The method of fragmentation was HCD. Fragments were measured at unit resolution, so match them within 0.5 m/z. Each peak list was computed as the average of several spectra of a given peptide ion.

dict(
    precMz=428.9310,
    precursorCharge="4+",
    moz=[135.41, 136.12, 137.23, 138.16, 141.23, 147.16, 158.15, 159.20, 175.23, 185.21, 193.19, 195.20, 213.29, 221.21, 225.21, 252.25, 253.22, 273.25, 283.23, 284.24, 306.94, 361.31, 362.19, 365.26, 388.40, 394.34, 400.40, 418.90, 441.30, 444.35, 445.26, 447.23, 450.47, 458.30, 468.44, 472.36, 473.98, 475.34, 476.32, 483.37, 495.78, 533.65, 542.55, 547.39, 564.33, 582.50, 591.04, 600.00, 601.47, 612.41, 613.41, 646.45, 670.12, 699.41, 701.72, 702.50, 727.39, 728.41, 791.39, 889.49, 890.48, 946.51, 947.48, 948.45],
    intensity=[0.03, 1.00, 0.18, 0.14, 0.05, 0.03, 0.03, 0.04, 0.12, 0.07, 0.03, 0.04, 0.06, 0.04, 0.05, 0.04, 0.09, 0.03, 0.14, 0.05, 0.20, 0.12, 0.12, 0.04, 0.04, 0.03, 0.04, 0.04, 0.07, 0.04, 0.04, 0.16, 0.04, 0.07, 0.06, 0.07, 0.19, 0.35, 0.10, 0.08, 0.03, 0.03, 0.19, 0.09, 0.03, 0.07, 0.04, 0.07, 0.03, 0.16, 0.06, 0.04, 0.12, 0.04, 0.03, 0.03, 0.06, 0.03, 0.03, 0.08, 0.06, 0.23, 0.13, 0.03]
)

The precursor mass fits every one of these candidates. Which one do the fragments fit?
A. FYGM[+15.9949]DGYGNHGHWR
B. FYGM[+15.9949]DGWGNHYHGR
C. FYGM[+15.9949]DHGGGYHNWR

Selected: C, FYGM[+15.9949]DHGGGYHNWR. The matched b and y ions number 8 for A, 9 for B and 17 for C.

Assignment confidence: 99%
Assigned peaks:
  175.23 y1
  361.31 y2
  475.34 y3
  612.41 y4
  306.94 y4^2
  889.49 y7
  946.51 y8
  473.98 y8^2
  362.19 y9^3
  600.00 y10^2
  441.30 b8^2
  158.15 y1-NH3
  458.30 y3-NH3
  283.23 a2
  542.55 y9^2 or b10-H2O^2
  136.12 imm. Y
  159.20 imm. W
  476.32 y3 isotope
  613.41 y4 isotope
  890.48 y7 isotope
  947.48 y8 isotope